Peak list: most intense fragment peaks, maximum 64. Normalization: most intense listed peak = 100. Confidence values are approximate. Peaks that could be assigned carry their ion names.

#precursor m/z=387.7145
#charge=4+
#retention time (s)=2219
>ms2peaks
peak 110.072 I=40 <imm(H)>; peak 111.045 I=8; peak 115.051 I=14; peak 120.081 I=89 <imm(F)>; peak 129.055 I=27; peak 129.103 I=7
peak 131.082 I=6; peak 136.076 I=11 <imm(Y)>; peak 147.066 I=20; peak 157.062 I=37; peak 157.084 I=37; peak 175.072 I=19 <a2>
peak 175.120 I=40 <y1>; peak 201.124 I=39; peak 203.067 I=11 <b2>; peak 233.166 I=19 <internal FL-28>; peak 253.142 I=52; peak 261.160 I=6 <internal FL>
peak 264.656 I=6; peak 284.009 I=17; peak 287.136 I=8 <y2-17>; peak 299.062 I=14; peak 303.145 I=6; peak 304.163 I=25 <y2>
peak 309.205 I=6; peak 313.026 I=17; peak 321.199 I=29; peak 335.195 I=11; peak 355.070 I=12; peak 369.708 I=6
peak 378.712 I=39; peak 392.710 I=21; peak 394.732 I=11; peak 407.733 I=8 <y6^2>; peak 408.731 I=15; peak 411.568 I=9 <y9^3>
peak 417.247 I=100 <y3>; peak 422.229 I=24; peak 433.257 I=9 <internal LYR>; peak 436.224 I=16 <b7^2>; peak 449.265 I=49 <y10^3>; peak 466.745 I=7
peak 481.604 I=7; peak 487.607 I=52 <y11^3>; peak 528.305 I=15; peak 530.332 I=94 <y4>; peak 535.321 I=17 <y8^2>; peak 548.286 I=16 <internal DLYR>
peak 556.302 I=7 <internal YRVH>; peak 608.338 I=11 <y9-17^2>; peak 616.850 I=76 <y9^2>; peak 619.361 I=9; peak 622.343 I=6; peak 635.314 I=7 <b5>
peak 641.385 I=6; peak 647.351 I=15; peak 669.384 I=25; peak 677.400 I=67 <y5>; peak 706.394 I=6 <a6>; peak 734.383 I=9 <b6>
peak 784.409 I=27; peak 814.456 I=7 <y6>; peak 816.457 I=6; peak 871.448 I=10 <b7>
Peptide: SDLYRVHFLLER
Match confidence: secure
Mods: none
Formula: C71H110N20O19
Protein: Transforming growth factor-beta receptor-associated protein 1 (TGFBRAP1, Q8WUH2)
Organism: Homo sapiens
Observed mass: 1546.829 Da
Order not fixed by the main ion series: none

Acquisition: The sample material stems from Homo sapiens. Enzyme used for proteolysis: trypsin. The fragmentation method was HCD.